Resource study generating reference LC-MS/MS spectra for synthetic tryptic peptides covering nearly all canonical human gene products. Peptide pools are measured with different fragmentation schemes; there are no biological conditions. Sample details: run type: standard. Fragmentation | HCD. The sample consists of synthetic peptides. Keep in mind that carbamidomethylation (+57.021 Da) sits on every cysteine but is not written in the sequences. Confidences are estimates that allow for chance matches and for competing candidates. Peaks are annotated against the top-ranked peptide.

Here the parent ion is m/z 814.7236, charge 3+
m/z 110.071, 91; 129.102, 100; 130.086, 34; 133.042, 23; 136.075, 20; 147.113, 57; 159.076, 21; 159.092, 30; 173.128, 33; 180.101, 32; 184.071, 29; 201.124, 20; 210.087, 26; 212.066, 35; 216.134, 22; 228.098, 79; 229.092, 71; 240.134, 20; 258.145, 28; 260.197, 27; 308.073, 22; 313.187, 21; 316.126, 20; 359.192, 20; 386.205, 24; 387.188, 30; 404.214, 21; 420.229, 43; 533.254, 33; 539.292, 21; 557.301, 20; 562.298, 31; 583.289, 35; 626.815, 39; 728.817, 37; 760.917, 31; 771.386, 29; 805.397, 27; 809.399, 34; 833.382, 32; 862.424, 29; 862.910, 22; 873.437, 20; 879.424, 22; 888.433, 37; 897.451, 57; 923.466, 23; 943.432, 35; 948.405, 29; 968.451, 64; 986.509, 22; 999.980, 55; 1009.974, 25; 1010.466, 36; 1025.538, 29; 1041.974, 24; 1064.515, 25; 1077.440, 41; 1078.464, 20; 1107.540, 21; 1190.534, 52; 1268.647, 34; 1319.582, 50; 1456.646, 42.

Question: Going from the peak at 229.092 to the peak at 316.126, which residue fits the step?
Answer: The separation is 87.034, consistent with serine (S) at residue mass 87.032.

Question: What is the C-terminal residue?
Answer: K, lysine.

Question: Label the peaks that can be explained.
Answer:
110.071 → immonium H
129.102 → y1-H2O+
130.086 → y1-NH3+
147.113 → y1+
159.092 → immonium W
173.128 → internal LS-CO
201.124 → internal LS
212.066 → b2-NH3+
216.134 → internal SK
229.092 → b2+
258.145 → y2-H2O+
316.126 → b3+
386.205 → y3-H2O+
387.188 → y3-NH3+
404.214 → y3+
533.254 → y4+
539.292 → b5-H2O+
557.301 → b5+
562.298 → b10++
626.815 → b11++
728.817 → y11++
805.397 → b14++
833.382 → y6+
862.424 → b15++
873.437 → b8+
943.432 → y15++
948.405 → y7+
986.509 → b9+
999.980 → y16++
1077.440 → y8+
1107.540 → y18++
1190.534 → y9+
1319.582 → y10+
1456.646 → y11+

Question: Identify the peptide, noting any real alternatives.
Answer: NNSKLSTQIHELEDNWEQEK (confidence 0.99)

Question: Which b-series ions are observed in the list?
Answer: b2, b3, b5, b8, b9, b10, b11, b14 and b15.

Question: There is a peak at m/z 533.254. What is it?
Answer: It is y4+ at m/z 533.254: the last 4 residues (EQEK), charge 1+.

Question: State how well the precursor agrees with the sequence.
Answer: The expected m/z is 814.7226, making the error +1.3 ppm.